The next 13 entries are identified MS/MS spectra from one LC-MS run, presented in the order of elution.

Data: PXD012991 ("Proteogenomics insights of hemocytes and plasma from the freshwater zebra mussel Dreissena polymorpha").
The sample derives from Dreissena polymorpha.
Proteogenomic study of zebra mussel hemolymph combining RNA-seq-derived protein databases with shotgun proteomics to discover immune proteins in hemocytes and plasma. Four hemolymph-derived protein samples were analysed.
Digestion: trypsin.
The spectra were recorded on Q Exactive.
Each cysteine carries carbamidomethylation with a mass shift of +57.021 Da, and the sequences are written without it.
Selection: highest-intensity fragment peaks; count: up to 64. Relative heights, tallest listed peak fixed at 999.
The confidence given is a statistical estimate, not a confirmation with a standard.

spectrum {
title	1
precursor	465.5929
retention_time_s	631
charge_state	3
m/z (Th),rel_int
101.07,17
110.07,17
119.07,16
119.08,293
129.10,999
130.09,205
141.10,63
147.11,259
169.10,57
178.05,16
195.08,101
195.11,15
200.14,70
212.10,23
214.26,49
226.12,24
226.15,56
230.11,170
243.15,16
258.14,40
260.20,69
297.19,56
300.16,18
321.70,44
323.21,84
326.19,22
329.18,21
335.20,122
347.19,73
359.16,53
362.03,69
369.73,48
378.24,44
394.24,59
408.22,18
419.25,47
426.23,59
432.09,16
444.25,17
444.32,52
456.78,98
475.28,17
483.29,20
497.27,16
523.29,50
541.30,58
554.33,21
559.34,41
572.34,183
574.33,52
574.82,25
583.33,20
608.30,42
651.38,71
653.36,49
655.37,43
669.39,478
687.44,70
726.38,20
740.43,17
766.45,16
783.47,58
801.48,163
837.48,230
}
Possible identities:
1. TQEAKPAPPKAEK, firm
Modified residues: none
Chemical formula: C61H103N17O20
Mass error: +0.2 ppm
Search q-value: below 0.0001
Residues the ladder does not order: T1-Q2, A11-E12
Explained peaks: 101.07 -> Imm-Q | 129.10 -> y1-H2O | 130.09 -> y1-NH3 | 141.10 -> internal PA-CO | 147.11 -> y1 | 169.10 -> internal PA | 195.11 -> internal PP | 200.14 -> internal AK | 212.10 -> b2-H2O | 226.15 -> internal KP | 230.11 -> b2 | 258.14 -> y2-H2O | 297.19 -> internal AKP | 323.21 -> internal PPK | 326.19 -> y6-H2O++ | 329.18 -> y3-H2O | 335.20 -> y6++ | 347.19 -> y3 | 359.16 -> b3 | 394.24 -> internal KPAP | 419.25 -> y8++ | 426.23 -> internal EAKP | 475.28 -> y4 | 483.29 -> y9++ | 523.29 -> internal PPKAE | 554.33 -> y5-H2O | 572.34 -> y5 | 574.33 -> y11-H2O++ | 574.82 -> y11-NH3++ | 583.33 -> y11++ | 651.38 -> y6-H2O | 669.39 -> y6 | 726.38 -> b7 | 740.43 -> y7 | 837.48 -> y8

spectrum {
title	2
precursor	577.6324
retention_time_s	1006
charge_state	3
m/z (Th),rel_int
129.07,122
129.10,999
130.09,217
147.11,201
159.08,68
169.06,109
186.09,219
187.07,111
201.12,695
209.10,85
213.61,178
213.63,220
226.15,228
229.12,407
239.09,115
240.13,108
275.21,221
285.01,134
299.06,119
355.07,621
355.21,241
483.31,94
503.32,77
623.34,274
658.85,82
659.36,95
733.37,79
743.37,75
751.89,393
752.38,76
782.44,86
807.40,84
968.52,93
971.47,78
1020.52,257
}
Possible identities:
1. VEADAPKTEGETVEKK, good
Modified residues: none
Chemical formula: C73H123N19O29
Mass error: +1.1 ppm
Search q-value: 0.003
Residues the ladder does not order: V1-E2, A3-D4, P6-K7, T8-T12, V13-E14
Explained peaks: 129.10 -> y1-H2O | 130.09 -> y1-NH3 | 147.11 -> y1 | 159.08 -> internal AD-CO | 187.07 -> internal AD | 201.12 -> a2 | 226.15 -> internal PK | 229.12 -> b2 | 275.21 -> y2 | 503.32 -> y4 | 623.34 -> y11++ | 658.85 -> y12++ | 743.37 -> y14-NH3++ | 751.89 -> y14++ | 807.40 -> y15-H2O++ | 1020.52 -> y9

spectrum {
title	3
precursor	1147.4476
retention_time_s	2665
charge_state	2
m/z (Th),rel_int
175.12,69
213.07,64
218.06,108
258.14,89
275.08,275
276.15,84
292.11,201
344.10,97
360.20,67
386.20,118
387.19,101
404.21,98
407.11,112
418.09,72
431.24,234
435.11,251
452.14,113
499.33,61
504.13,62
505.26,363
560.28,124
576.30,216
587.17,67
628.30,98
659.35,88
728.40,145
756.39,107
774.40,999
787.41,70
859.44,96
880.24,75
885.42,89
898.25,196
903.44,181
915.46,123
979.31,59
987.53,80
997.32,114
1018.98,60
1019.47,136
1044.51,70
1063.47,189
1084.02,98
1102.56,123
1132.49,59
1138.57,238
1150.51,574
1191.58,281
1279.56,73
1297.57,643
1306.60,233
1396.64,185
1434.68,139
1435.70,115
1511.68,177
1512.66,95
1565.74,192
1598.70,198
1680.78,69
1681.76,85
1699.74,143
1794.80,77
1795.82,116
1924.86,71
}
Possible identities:
1. CGGCCTSDVFSCEPTATQEK, firm
Modified residues: only the fixed ones
Chemical formula: C89H140N26O37S4
Mass error: +2.2 ppm
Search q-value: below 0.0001
Residues the ladder does not order: C1-G2, S7-D8, P14-T15, E19-K20
Explained peaks: 218.06 -> b2 | 258.14 -> y2-H2O | 275.08 -> b3 | 276.15 -> y2 | 386.20 -> y3-H2O | 387.19 -> y3-NH3 | 404.21 -> y3 | 407.11 -> a4 | 435.11 -> b4 | 505.26 -> y4 | 576.30 -> y5 | 756.39 -> y7-H2O | 774.40 -> y7 | 880.24 -> b8-H2O | 885.42 -> y8-H2O | 898.25 -> b8 | 903.44 -> y8 | 979.31 -> b9-H2O | 997.32 -> b9 | 1063.47 -> y9 | 1132.49 -> y10-H2O | 1150.51 -> y10 | 1279.56 -> y11-H2O | 1297.57 -> y11 | 1396.64 -> y12 | 1598.70 -> y14 | 1699.74 -> y15

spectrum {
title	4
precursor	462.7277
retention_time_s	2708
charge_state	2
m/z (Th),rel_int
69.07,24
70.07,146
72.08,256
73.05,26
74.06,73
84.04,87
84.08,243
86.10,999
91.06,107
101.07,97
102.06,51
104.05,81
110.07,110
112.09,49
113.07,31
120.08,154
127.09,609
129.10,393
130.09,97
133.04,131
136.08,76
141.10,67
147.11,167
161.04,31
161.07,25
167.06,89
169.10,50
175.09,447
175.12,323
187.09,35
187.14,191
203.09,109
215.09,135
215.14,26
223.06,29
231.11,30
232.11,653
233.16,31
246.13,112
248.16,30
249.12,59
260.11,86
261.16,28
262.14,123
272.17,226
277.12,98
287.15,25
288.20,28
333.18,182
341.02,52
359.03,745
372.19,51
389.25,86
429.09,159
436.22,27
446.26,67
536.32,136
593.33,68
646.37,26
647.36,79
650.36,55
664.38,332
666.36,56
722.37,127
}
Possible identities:
1. AMEFIADK, firm
Modified residues: none
Chemical formula: C41H65N9O13S
Mass error: -1.5 ppm
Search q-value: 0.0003
Residues the ladder does not order: A1-M2
Explained peaks: 84.04 -> Imm-E-H2O | 84.08 -> Imm-K-NH3 | 86.10 -> Imm-L/I | 102.06 -> Imm-E | 104.05 -> Imm-M | 120.08 -> Imm-F | 129.10 -> y1-H2O | 130.09 -> y1-NH3 | 147.11 -> y1 | 175.09 -> a2 | 203.09 -> b2 | 262.14 -> y2 | 333.18 -> y3 | 446.26 -> y4 | 593.33 -> y5 | 722.37 -> y6

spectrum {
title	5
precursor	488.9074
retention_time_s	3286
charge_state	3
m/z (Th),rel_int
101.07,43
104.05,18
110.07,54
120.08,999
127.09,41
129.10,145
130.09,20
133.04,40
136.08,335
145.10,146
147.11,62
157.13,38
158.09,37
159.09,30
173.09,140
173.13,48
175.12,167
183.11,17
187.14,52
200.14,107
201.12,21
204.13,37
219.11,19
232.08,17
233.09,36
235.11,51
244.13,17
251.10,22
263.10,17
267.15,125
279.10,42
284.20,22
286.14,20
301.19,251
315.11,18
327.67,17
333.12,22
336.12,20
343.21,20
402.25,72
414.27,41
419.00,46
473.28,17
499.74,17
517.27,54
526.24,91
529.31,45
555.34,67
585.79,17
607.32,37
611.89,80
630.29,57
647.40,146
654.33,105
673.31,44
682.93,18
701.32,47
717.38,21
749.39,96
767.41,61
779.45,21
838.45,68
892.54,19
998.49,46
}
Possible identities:
1. FFATCALHDLNR, firm
Modified residues: only the fixed ones
Chemical formula: C65H97N19O18S
Mass error: +1.6 ppm
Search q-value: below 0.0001
Residues the ladder does not order: A3-T4, L10-N11
Explained peaks: 110.07 -> Imm-H | 120.08 -> Imm-F | 133.04 -> Imm-C(cam) | 145.10 -> internal AT-CO | 158.09 -> y1-NH3 | 173.09 -> internal AT | 175.12 -> y1 | 219.11 -> internal FA | 232.08 -> internal CA | 267.15 -> a2 | 315.11 -> internal ATC-H2O | 327.67 -> y5++ | 333.12 -> internal ATC | 402.25 -> y3 | 499.74 -> y8++ | 517.27 -> y4 | 585.79 -> y10++ | 654.33 -> y5 | 749.39 -> y6-H2O | 767.41 -> y6 | 838.45 -> y7 | 998.49 -> y8

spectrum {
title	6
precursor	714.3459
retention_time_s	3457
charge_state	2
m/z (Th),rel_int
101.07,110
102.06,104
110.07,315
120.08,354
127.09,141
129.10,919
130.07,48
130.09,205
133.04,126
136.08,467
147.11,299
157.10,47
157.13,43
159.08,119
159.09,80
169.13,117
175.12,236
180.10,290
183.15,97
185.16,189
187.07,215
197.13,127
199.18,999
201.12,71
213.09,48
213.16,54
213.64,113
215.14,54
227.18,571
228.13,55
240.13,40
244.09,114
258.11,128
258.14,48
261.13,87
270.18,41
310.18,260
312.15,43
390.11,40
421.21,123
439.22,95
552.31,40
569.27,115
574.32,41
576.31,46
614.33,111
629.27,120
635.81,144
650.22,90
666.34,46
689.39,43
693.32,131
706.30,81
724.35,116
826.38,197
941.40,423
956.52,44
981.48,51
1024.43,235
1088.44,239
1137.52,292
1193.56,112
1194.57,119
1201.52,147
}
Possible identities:
1. ILLM[Oxidation]DCNLEYK, firm
Modified residues: oxidation on M4
Chemical formula: C62H102N14O20S2
Mass error: -4.5 ppm
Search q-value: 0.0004
Residues the ladder does not order: none
Explained peaks: 102.06 -> Imm-E | 129.10 -> y1-H2O | 130.09 -> y1-NH3 | 133.04 -> Imm-C(cam) | 136.08 -> Imm-Y | 147.11 -> y1 | 199.18 -> a2 | 227.18 -> b2 | 310.18 -> y2 | 390.11 -> internal DCN | 421.21 -> y3-H2O | 439.22 -> y3 | 552.31 -> y4 | 666.34 -> y5 | 826.38 -> y6 | 941.40 -> y7 | 1088.44 -> y8 | 1137.52 -> y9-CH4SO | 1201.52 -> y9

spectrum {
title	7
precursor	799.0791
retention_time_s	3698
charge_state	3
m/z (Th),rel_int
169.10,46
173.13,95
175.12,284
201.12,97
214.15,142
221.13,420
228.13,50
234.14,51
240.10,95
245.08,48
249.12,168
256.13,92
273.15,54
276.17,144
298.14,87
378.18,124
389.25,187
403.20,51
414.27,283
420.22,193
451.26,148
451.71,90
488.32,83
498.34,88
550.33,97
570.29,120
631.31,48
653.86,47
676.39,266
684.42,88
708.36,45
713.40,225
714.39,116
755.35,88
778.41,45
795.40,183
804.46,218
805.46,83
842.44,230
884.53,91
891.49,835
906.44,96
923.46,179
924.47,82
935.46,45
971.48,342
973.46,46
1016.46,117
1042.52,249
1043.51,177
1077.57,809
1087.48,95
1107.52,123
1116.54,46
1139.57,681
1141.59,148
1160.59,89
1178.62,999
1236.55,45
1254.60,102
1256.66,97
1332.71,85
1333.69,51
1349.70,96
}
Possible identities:
1. KKQIWSIEQDPAEEYVYIR, firm
Modified residues: none
Chemical formula: C110H167N27O33
Mass error: -2.7 ppm
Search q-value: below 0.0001
Residues the ladder does not order: K1-I4, S6-I7, E8-Q9, Y17-I18
Explained peaks: 175.12 -> y1 | 298.14 -> internal PAE | 451.26 -> y3 | 498.34 -> b4 | 550.33 -> y4 | 570.29 -> y9++ | 684.42 -> b5 | 713.40 -> y5 | 842.44 -> y6 | 884.53 -> b7 | 923.46 -> b15++ | 971.48 -> y7 | 1042.52 -> y8 | 1139.57 -> y9 | 1254.60 -> y10 | 1256.66 -> b10

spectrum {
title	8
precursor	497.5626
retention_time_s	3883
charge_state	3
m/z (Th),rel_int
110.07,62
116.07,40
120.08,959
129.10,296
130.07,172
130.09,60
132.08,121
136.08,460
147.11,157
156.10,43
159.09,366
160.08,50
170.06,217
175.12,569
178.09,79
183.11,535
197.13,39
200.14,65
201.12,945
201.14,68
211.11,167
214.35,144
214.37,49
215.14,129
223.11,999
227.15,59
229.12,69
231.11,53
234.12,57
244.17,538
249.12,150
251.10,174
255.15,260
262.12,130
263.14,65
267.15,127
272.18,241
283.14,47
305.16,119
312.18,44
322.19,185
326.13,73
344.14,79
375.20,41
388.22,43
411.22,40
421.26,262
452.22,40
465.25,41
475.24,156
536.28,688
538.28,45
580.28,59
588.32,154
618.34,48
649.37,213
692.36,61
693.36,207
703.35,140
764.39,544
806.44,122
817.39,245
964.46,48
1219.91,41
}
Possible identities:
1. SYEFFNDLYHR, firm
Modified residues: none
Chemical formula: C70H91N17O20
Mass error: +2.2 ppm
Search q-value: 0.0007
Residues the ladder does not order: S1-Y2, E3-F4
Explained peaks: 110.07 -> Imm-H | 120.08 -> Imm-F | 136.08 -> Imm-Y | 175.12 -> y1 | 223.11 -> a2 | 251.10 -> b2 | 312.18 -> y2 | 475.24 -> y3 | 588.32 -> y4 | 703.35 -> y5 | 817.39 -> y6 | 964.46 -> y7

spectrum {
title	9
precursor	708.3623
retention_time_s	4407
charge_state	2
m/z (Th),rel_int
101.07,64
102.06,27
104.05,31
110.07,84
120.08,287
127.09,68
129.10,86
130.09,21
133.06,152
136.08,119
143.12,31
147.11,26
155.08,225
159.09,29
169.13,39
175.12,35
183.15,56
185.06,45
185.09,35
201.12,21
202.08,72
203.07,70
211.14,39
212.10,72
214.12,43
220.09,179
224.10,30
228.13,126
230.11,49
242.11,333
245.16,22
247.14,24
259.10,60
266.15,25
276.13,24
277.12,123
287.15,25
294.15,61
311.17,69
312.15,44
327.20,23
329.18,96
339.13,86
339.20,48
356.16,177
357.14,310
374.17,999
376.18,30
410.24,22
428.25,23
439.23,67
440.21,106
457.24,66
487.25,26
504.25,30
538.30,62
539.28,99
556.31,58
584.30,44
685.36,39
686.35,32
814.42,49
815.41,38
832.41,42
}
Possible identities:
1. QTVQVFEPLPGSN, firm
Modified residues: none
Chemical formula: C63H98N16O21
Mass error: +0.6 ppm
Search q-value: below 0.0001
Residues the ladder does not order: Q1-T2, F6-E7
Explained peaks: 101.07 -> a1 | 102.06 -> Imm-E | 120.08 -> Imm-F | 127.09 -> internal PG-CO | 133.06 -> y1 | 155.08 -> internal PG | 183.15 -> internal PL-CO | 201.12 -> internal TV | 202.08 -> y2-H2O | 203.07 -> y2-NH3 | 211.14 -> internal PL | 212.10 -> b2-H2O | 220.09 -> y2 | 224.10 -> internal PGS-H2O | 228.13 -> internal VQ | 230.11 -> b2 | 242.11 -> internal PGS | 247.14 -> internal VF | 259.10 -> y3-H2O | 277.12 -> y3 | 311.17 -> b3-H2O | 312.15 -> b3-NH3 | 327.20 -> internal VQV | 329.18 -> b3 | 356.16 -> y4-H2O | 357.14 -> y4-NH3 | 374.17 -> y4 | 428.25 -> internal TVQV | 439.23 -> b4-H2O | 440.21 -> b4-NH3 | 457.24 -> b4 | 487.25 -> y5 | 538.30 -> b5-H2O | 539.28 -> b5-NH3 | 556.31 -> b5 | 584.30 -> y6 | 685.36 -> b6-H2O | 686.35 -> b6-NH3 | 814.42 -> b7-H2O | 815.41 -> b7-NH3 | 832.41 -> b7

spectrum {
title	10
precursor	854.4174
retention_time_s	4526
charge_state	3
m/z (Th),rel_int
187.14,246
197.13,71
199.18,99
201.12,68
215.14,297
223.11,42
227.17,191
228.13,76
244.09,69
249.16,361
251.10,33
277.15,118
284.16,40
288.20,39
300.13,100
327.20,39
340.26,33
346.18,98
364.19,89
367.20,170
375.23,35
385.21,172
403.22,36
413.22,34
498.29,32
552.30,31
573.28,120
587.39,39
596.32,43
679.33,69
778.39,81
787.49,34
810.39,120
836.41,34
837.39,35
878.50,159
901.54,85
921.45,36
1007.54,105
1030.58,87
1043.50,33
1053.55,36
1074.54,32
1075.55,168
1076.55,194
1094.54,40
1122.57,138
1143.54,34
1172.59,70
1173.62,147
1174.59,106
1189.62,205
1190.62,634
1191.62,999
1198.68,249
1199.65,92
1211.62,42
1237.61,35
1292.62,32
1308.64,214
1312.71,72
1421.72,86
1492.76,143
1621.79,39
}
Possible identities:
1. IYSLNEGYEALWDEPTKEYIK, firm
Modified residues: none
Chemical formula: C119H173N25O38
Mass error: -2.7 ppm
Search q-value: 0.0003
Residues the ladder does not order: I1-Y2, L4-E6, G7-Y8, P15-K17, E18-K21
Explained peaks: 249.16 -> a2 | 277.15 -> b2 | 327.20 -> internal PTK | 346.18 -> b3-H2O | 364.19 -> b3 | 552.30 -> y4 | 878.50 -> y7 | 921.45 -> y15++ | 1007.54 -> y8 | 1122.57 -> y9 | 1308.64 -> y10 | 1421.72 -> y11 | 1492.76 -> y12 | 1621.79 -> y13

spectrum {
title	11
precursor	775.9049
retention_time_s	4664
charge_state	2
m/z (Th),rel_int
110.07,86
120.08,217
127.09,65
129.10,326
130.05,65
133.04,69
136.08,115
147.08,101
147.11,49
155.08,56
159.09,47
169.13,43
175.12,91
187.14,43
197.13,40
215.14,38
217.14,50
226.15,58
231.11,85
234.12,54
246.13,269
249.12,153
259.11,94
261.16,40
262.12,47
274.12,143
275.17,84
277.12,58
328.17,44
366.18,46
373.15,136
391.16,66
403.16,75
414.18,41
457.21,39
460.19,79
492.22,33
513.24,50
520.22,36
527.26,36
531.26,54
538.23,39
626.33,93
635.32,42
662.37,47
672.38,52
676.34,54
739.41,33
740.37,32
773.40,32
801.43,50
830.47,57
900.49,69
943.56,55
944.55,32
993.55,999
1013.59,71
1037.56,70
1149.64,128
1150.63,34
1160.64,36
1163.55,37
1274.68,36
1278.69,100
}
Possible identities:
1. EFNFLVEHFLKQ, firm
Modified residues: none
Chemical formula: C75H107N17O19
Mass error: +1.5 ppm
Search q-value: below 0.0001
Residues the ladder does not order: E1-F2, H8-F9
Explained peaks: 110.07 -> Imm-H | 120.08 -> Imm-F | 130.05 -> y1-NH3 | 147.08 -> y1 | 249.12 -> a2 | 259.11 -> b2-H2O | 275.17 -> y2 | 277.12 -> b2 | 366.18 -> internal VEH | 373.15 -> b3-H2O | 391.16 -> b3 | 414.18 -> internal EHF | 513.24 -> internal VEHF | 520.22 -> b4-H2O | 527.26 -> internal EHFL | 538.23 -> b4 | 672.38 -> y5 | 801.43 -> y6 | 900.49 -> y7 | 1013.59 -> y8 | 1160.64 -> y9 | 1163.55 -> b9 | 1274.68 -> y10

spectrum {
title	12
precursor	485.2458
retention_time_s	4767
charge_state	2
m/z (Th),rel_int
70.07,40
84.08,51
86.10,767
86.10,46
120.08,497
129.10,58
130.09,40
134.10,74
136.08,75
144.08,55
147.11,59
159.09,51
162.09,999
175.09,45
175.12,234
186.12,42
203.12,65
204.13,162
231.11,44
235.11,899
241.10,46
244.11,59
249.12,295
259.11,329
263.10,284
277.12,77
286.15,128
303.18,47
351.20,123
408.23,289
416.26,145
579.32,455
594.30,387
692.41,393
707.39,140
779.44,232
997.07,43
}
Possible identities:
1. DFIWGFGK, firm
Modified residues: none
Chemical formula: C49H64N10O11
Mass error: +1.5 ppm
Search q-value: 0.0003
Residues the ladder does not order: D1-F2
Explained peaks: 84.08 -> Imm-K-NH3 | 86.10 -> Imm-L/I | 120.08 -> Imm-F | 129.10 -> y1-H2O | 130.09 -> y1-NH3 | 147.11 -> y1 | 159.09 -> Imm-W | 186.12 -> y2-H2O | 204.13 -> y2 | 235.11 -> a2 | 244.11 -> internal WG | 263.10 -> b2 | 351.20 -> y3 | 408.23 -> y4 | 594.30 -> y5 | 707.39 -> y6

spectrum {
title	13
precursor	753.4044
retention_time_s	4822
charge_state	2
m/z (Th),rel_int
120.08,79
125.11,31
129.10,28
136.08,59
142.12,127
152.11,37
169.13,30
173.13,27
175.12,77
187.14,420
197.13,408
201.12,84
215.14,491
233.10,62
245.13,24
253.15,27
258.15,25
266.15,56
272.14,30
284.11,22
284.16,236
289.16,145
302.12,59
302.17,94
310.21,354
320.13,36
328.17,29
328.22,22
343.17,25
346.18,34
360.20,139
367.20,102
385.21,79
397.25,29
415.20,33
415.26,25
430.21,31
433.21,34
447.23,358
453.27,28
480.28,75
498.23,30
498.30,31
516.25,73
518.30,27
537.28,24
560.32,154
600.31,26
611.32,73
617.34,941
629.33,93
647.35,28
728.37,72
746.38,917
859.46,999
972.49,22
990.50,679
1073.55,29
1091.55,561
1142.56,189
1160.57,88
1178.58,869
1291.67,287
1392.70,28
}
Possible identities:
1. LTLSTMLEGLSAGGR, firm
Modified residues: none
Chemical formula: C63H112N18O22S
Mass error: +1.5 ppm
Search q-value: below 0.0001
Residues the ladder does not order: L1-T2
Explained peaks: 173.13 -> internal LS-CO | 175.12 -> y1 | 187.14 -> a2 | 197.13 -> b2-H2O | 201.12 -> internal LS | 215.14 -> b2 | 233.10 -> internal TM | 245.13 -> internal ML | 258.15 -> internal GLS | 272.14 -> y3-NH3 | 284.16 -> internal TLS-H2O | 289.16 -> y3 | 302.12 -> internal STM-H2O | 302.17 -> internal TLS | 310.21 -> b3-H2O | 320.13 -> internal STM | 328.22 -> b3 | 343.17 -> y4-NH3 | 360.20 -> y4 | 397.25 -> b4-H2O | 415.26 -> b4 | 430.21 -> y5-NH3 | 433.21 -> internal LSTM | 447.23 -> y5 | 537.28 -> y11-H2O++ | 560.32 -> y6 | 600.31 -> y7-NH3 | 617.34 -> y7 | 629.33 -> b6-H2O | 647.35 -> b6 | 728.37 -> y8-H2O | 746.38 -> y8 | 859.46 -> y9 | 972.49 -> y10-H2O | 990.50 -> y10 | 1073.55 -> y11-H2O | 1091.55 -> y11 | 1160.57 -> y12-H2O | 1178.58 -> y12 | 1291.67 -> y13